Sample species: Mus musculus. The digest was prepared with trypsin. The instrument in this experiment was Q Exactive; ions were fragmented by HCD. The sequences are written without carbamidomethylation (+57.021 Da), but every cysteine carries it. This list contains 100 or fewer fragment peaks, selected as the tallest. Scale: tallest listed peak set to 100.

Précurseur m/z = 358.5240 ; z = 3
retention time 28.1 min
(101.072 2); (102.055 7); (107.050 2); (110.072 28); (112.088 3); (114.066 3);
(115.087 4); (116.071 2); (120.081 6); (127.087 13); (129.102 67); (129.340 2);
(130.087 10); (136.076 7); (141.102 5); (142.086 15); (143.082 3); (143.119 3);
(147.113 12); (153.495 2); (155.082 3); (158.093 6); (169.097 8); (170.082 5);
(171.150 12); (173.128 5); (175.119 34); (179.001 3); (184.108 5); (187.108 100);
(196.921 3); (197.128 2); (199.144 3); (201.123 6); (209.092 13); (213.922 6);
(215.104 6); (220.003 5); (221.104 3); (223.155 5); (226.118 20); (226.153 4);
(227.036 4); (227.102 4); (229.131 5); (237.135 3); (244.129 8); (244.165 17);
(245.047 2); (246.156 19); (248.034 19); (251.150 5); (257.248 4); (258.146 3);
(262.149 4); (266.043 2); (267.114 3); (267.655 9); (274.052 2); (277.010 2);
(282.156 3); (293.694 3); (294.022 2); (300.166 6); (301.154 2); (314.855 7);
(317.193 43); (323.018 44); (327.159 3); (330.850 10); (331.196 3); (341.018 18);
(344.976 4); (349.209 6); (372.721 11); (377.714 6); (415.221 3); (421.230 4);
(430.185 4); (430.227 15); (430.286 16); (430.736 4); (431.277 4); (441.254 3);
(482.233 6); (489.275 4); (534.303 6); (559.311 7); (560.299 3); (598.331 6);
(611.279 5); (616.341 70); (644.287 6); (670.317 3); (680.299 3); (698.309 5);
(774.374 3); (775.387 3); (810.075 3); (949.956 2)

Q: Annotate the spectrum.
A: 175.119 is y1 | 246.156 is y2 | 317.193 is y3 | 616.341 is y6 | 372.721 is y7²⁺ | 215.104 is b2 | 644.287 is b6 | 158.093 is y1-NH3 | 229.131 is y2-NH3 | 300.166 is y3-NH3 | 598.331 is y6-H2O | 421.230 is y8-H2O²⁺ | 221.104 is b4-NH3²⁺ | 187.108 is a2 | 102.055 is immonium E | 112.088 is immonium R-NH3

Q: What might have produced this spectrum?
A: DVDKGELAAR
Certainty: confident, 99%
Next best: n/a